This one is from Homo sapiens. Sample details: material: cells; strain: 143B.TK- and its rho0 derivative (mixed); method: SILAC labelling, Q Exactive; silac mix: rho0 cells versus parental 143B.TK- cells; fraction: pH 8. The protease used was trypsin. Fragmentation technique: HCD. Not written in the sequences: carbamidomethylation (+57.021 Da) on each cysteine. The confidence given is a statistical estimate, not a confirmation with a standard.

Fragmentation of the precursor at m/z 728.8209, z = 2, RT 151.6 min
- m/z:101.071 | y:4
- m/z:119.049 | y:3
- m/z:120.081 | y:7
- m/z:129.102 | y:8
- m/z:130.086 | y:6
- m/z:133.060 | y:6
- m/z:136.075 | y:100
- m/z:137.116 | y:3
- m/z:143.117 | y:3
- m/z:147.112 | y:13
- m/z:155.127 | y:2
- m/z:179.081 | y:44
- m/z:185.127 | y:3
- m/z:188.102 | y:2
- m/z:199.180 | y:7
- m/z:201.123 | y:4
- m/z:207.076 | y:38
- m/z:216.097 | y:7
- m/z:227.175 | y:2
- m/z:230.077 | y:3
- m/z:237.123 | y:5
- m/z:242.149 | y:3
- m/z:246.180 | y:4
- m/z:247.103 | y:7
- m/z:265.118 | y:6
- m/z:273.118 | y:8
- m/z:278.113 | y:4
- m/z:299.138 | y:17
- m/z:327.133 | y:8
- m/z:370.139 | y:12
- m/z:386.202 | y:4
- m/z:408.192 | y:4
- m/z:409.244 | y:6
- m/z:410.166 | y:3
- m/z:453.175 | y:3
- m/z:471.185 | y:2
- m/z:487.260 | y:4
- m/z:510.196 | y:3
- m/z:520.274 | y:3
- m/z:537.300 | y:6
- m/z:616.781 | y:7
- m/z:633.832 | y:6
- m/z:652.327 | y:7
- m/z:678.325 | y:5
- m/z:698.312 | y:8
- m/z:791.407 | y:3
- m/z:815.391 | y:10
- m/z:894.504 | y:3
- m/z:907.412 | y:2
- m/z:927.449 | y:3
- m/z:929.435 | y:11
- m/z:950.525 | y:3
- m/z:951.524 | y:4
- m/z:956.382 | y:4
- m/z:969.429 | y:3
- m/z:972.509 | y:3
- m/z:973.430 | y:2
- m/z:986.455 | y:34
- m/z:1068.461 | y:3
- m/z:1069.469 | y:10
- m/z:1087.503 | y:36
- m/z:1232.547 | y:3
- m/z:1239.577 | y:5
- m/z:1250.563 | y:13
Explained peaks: 101.07 -> imm. Q, 129.10 -> y1-H2O, 130.09 -> y1-NH3, 136.08 -> imm. Y, 147.11 -> y1, 179.08 -> a1, 207.08 -> b1, 237.12 -> int. YT-CO, 246.18 -> y2, 265.12 -> int. YT, 273.12 -> int. TGN, 278.11 -> int. NY, 370.14 -> b2, 409.24 -> y3, 453.18 -> b3-H2O, 471.19 -> b3, 510.20 -> b4-H2O, 520.27 -> y4-NH3, 537.30 -> y4, 616.78 -> y10-H2O(2+), 652.33 -> y5, 815.39 -> y6, 929.44 -> y7, 969.43 -> y8-NH3, 986.46 -> y8, 1087.50 -> y9, 1232.55 -> y10-H2O, 1250.56 -> y10
Possible sequences: {"[+43.0058]-YYTGNYDQYVK": "99%"}
Mods: carbamylation on the N-terminus
Elemental formula: C67H89N15O22
Theoretical neutral mass: 1455.6307 Da
Mass error: -2.3 ppm
Matched intensity: 71%
Organism: Homo sapiens
Precursor neutral mass: 1455.627 Da
Order not fixed by the main ion series: none